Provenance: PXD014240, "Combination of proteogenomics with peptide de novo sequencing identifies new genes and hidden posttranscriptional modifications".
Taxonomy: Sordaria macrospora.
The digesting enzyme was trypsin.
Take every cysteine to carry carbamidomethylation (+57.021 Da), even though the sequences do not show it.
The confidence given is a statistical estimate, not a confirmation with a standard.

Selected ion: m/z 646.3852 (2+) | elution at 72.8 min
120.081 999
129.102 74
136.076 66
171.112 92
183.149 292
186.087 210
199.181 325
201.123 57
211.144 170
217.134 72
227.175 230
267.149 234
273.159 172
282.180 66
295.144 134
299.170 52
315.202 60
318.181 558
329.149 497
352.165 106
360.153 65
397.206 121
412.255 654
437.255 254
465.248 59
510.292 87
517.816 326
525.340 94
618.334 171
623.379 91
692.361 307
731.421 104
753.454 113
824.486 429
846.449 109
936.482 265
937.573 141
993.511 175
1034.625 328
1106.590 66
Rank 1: SGIPLADILPPAK, 99%
PTMs: none | Monoisotopic mass: 1290.7547 Da | Intensity explained: 31% | Backbone bonds with an ion: 7 of 12 | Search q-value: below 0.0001
Matched peaks:
- 412.255: y4
- 824.486: y8
- 1034.625: y10
- 517.816: y10++
- 937.573: y9
- 397.206: int PLAD
- 753.454: y7
- 525.340: y5
- 623.379: int PLADIL
- 510.292: int PLADI
- 129.102: y1-H2O
- 282.180: int PLA
- 315.202: y3
- 201.123: y2-NH3